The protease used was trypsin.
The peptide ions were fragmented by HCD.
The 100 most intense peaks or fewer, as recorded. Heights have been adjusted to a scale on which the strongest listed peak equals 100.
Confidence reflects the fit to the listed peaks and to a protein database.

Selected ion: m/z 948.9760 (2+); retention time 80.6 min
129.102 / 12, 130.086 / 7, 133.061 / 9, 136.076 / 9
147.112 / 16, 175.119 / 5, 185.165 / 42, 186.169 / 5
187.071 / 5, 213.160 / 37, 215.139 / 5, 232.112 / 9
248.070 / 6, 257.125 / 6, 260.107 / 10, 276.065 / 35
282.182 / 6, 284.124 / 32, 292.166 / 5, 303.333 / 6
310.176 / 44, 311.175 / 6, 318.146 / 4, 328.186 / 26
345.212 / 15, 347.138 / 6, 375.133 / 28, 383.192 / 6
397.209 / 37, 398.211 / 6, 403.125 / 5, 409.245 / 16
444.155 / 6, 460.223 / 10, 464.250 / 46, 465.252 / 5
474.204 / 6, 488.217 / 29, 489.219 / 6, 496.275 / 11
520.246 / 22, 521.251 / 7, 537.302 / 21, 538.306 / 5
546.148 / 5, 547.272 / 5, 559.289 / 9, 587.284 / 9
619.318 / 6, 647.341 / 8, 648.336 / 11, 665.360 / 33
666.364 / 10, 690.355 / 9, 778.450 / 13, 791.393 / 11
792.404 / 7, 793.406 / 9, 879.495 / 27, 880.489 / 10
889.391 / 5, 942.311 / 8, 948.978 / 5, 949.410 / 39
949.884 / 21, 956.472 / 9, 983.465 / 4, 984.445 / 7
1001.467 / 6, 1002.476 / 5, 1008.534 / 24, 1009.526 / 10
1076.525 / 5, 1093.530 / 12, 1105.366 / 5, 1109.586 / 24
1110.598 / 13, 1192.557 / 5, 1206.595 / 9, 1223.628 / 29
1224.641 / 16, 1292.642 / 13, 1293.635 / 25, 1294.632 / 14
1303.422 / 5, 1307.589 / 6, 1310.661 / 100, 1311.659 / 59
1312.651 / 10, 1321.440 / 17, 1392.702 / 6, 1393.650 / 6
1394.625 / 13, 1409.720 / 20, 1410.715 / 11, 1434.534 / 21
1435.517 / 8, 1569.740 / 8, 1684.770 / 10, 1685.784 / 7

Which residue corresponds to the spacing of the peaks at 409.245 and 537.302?
The gap comes to 128.057. The residue that fits is glutamine (Q), residue mass 128.059.

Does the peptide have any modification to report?
Yes, carbamidomethylation on C4.

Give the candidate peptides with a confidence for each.
LVDC[Carbamidomethyl]VSNTETIQQVYK
Conf.: 99%

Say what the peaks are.
129.102 -> y1-H2O, 130.086 -> y1-NH3, 136.076 -> imm(Y), 147.112 -> y1, 185.165 -> a2, 186.169 -> a2 M+1, 213.160 -> b2, 215.139 -> internal TI, 232.112 -> internal C[Carbamidomethyl]V-CO, 248.070 -> internal DC[Carbamidomethyl]-CO, 257.125 -> internal QQ, 260.107 -> internal C[Carbamidomethyl]V, 276.065 -> internal DC[Carbamidomethyl], 292.166 -> y2-H2O, 310.176 -> y2, 328.186 -> b3, 347.138 -> internal C[Carbamidomethyl]VS, 375.133 -> internal VDC[Carbamidomethyl], 409.245 -> y3, 460.223 -> a4, 474.204 -> internal VDC[Carbamidomethyl]V, 488.217 -> b4, 489.219 -> b4 M+1, 537.302 -> y4, 538.306 -> y4 M+1, 559.289 -> a5, 587.284 -> b5, 648.336 -> y5-NH3, 665.360 -> y5, 666.364 -> y5 M+1, 778.450 -> y6, 879.495 -> y7, 1008.534 -> y8, 1109.586 -> y9, 1110.598 -> y9 M+1, 1206.595 -> y10-NH3, 1223.628 -> y10, 1224.641 -> y10 M+1, 1292.642 -> y11-H2O, 1293.635 -> y11-NH3, 1294.632 -> y11-NH3 M+1, 1310.661 -> y11, 1311.659 -> y11 M+1, 1312.651 -> y11 M+2, 1392.702 -> y12-NH3, 1409.720 -> y12, 1410.715 -> y12 M+1, 1569.740 -> y13, 1684.770 -> y14, 1685.784 -> y14 M+1

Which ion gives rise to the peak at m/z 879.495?
The ion y7 accounts for m/z 879.495: the last 7 residues (TIQQVYK), charge 1+.

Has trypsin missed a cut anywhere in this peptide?
No missed cleavages.

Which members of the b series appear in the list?
b2, b3, b4 and b5.